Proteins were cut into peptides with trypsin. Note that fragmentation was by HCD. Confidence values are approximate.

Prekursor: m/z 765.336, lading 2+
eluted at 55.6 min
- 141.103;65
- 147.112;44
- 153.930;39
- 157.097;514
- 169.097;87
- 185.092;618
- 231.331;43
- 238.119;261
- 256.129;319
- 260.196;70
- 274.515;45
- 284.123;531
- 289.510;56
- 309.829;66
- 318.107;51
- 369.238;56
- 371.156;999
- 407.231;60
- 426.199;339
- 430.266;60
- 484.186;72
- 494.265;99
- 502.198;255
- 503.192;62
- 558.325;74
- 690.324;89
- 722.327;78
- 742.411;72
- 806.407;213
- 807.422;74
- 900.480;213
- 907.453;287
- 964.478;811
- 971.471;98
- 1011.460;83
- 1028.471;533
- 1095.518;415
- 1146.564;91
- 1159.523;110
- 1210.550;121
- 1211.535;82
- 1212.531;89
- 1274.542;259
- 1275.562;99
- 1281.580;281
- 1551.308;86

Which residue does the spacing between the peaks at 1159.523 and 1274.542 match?
The gap is 115.019, which matches aspartate (D), residue mass 115.027.

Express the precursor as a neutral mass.
Subtract 1.00728 from the m/z and multiply the result by 2: 1528.657 Da.

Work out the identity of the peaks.
mz,ion
147.112,y1 +K
260.196,y2 +L
407.231,y3 +M[+15.9949]
494.265,y4 +S
1028.471,y9
1159.523,y10 +M
1274.542,y11 +D
185.092,b2 +SP
256.129,b3 +A
371.156,b4 +D
502.198,b5 +M
430.266,y4-CH4SO
558.325,y5-CH4SO
806.407,y7-CH4SO
907.453,y8-CH4SO
964.478,y9-CH4SO
1011.460,y9-NH3
1095.518,y10-CH4SO
1210.550,y11-CH4SO
1281.580,y12-CH4SO
238.119,b3-H2O
484.186,b5-H2O
157.097,a2
141.103,internal PA-CO
169.097,internal PA
284.123,internal PAD

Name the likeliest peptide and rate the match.
SPADMGTTM[+15.9949]QSM[+15.9949]LK
Confidence: 99%